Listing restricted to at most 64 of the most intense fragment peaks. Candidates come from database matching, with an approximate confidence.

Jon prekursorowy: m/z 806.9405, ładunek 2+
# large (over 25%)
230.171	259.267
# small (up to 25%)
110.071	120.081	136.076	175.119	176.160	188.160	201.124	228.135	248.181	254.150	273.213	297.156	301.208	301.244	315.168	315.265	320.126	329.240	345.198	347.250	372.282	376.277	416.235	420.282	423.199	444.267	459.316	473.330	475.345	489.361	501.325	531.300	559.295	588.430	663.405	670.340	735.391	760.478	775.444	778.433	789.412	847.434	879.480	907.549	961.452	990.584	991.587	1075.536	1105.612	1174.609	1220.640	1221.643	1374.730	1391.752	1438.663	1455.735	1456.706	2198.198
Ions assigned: 230.171 intact tag, 376.277 y1, 444.267 b2, 301.244 a1, 329.240 b1, 961.452 b7-CH4SO, 559.295 b3, 588.430 y3, 475.345 y2, 1105.612 y8-CH4SO, 1221.643 y9-CH4SO iso1, 120.081 Imm-F, 760.478 y5, 991.587 y7-CH4SO iso1, 990.584 y7-CH4SO, 531.300 a3, 1220.640 y9-CH4SO, 907.549 y6, 320.126 int. FGD
Plausible peptides:
1. (tmt)-VN(deam)DM(ox)FGDIVK(tmt) [confident]
Modifications: a TMT 6/10/11-plex tag on the N-terminus, deamidation on N2, oxidation on M4 and a TMT 6/10/11-plex tag on K10
Monoisotopic mass: 1611.8584 Da
Cleavages seen: 8 of 9
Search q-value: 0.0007
From protein: Pyruvate carboxylase (pyc, Q9KWU4)
Observed mass: 1611.866 Da

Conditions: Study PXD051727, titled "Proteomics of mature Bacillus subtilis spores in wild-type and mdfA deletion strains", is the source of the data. Taxonomy: Bacillus subtilis PY79. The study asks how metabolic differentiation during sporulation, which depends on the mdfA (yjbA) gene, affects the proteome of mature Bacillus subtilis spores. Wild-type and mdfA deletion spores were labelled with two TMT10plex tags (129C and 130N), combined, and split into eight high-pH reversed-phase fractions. The sample: strain: PY79; material: mature spores; extract: high pH reversed-phase peptide fraction; fraction: 3. The sample was digested using trypsin. The spectra were recorded on Orbitrap Fusion.